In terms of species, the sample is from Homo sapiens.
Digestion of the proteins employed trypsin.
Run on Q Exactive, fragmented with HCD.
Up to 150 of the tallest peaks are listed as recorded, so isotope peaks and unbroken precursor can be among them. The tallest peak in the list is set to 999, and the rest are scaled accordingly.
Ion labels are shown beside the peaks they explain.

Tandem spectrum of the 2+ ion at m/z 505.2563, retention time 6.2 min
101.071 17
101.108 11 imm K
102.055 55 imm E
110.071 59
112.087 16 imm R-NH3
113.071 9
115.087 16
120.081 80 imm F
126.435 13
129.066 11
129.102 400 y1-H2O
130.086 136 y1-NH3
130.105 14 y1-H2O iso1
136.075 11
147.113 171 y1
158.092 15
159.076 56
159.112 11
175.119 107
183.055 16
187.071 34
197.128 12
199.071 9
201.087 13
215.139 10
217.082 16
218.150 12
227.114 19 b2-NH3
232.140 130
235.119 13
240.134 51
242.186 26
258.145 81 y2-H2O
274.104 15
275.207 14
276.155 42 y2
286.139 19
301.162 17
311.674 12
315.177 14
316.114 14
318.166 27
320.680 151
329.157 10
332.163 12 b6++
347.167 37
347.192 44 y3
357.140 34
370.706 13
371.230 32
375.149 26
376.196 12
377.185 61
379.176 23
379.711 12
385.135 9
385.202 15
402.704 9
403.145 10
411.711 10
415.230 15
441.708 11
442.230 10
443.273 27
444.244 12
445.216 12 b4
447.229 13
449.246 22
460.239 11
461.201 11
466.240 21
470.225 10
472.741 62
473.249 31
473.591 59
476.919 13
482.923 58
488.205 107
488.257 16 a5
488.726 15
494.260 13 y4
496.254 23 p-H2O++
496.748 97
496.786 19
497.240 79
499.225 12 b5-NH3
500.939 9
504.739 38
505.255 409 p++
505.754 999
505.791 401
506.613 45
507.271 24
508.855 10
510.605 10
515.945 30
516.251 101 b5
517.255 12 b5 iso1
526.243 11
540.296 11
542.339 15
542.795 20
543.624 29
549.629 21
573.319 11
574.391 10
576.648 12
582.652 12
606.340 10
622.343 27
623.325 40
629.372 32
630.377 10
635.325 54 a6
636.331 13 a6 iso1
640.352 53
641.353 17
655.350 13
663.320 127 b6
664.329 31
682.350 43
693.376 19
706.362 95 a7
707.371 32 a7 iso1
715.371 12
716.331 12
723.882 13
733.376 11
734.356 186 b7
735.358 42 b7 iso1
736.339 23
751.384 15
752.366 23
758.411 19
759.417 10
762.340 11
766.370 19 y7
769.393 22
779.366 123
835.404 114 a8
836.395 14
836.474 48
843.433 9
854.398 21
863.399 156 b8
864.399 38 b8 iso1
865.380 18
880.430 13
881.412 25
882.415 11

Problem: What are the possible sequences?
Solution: SRSNAFAEK, 0.99

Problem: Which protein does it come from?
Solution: Lysocardiolipin acyltransferase 1 (LCLAT1, Q6UWP7), residues 213 to 221.

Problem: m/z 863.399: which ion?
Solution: The peak at m/z 863.399 comes from b8, that is, the first 8 residues (SRSNAFAE), charge 1+.